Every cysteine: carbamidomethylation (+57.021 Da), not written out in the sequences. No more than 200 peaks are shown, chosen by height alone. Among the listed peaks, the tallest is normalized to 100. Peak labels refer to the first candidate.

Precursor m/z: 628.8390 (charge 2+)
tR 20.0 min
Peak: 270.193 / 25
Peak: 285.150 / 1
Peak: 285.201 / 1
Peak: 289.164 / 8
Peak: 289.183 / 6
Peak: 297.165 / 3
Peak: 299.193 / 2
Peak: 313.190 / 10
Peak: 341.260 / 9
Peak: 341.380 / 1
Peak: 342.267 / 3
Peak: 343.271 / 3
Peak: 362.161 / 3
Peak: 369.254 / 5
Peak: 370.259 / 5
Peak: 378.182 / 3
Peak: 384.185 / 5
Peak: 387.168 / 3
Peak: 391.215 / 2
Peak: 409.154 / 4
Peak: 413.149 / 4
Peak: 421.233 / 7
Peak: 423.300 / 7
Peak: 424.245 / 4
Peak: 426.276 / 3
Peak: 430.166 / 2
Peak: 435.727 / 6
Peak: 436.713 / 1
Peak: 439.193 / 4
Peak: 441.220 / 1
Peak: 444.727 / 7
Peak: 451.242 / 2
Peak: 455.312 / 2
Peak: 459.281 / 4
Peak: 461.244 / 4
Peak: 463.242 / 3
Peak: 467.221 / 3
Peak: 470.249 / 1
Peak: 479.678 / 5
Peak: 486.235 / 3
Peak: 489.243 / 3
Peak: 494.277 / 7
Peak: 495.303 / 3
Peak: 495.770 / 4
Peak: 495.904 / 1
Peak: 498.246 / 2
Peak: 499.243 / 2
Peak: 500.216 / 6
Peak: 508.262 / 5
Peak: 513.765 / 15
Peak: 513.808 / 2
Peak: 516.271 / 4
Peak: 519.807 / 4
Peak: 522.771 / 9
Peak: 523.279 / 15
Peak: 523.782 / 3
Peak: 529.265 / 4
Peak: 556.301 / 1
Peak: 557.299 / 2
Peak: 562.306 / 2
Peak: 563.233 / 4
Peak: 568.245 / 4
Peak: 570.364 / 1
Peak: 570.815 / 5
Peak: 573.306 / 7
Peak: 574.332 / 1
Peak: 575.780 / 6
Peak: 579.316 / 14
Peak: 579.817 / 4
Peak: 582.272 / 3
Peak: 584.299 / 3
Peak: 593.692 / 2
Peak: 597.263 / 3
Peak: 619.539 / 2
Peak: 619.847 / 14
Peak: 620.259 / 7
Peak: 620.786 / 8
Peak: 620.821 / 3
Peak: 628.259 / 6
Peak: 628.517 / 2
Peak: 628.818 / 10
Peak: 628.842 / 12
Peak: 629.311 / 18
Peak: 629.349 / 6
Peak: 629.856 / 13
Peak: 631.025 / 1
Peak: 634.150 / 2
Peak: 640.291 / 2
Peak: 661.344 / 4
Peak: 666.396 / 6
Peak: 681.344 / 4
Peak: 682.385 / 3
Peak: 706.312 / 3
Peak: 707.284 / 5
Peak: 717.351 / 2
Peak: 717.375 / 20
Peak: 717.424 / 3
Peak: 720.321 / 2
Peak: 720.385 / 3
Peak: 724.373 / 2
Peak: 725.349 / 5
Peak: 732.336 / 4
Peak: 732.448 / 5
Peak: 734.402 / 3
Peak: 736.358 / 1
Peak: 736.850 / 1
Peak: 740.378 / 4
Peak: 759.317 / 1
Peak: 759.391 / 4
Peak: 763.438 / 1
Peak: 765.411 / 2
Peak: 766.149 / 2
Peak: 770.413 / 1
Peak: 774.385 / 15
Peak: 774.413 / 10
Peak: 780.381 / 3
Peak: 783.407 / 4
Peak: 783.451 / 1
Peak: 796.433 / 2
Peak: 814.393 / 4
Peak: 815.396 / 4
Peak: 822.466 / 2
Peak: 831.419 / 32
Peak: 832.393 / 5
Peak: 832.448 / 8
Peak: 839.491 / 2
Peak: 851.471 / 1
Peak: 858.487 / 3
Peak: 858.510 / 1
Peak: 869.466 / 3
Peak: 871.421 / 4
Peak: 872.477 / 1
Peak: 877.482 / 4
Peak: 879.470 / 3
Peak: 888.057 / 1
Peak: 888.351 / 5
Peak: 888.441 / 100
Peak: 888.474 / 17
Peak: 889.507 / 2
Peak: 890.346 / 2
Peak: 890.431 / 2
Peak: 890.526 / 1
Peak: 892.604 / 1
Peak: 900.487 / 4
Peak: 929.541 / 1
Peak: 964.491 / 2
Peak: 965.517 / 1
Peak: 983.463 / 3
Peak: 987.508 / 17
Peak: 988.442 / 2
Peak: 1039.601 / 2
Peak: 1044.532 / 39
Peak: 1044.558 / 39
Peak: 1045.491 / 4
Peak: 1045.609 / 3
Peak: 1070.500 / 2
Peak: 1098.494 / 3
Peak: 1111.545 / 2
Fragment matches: y2 = 289.164; y7 = 717.375; y8 = 774.385; y9 = 831.419; y10 = 888.441; y10 2+ = 444.727; y11 = 987.508; y12 = 1044.532; y12 2+ = 522.771; y13 2+ = 579.316; b4 = 369.254; b5 = 426.276; b11 = 869.466; y9-NH3 = 814.393; y10-NH3 = 871.421; y12-H2O 2+ = 513.765; a4 = 341.260; p-H2O 2+ = 619.847; p 2+ = 628.842; y13 2+ M+1 = 579.817; p 2+ M+1 = 629.349
Candidate: VIGVGGGGSNAVNR
Certainty: firm, 99%
Formula: C51H89N19O18
Monoisotopic mass: 1255.6633 Da
Precursor mass error: +0.1 ppm
Matched intensity: 38%
Bonds covered: 9 of 13
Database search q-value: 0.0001
Neutral mass: 1255.663 Da

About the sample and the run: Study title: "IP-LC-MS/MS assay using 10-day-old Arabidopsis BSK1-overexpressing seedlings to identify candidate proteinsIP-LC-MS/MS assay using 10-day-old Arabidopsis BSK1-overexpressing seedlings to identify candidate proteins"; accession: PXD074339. Species of origin: Arabidopsis thaliana. Sample conditions: material: seedlings; time: 10 days; extract: anti-GFP immunoprecipitation. Enzyme used for proteolysis: trypsin. Precursors were fragmented using CID; instrument: timsTOF Pro.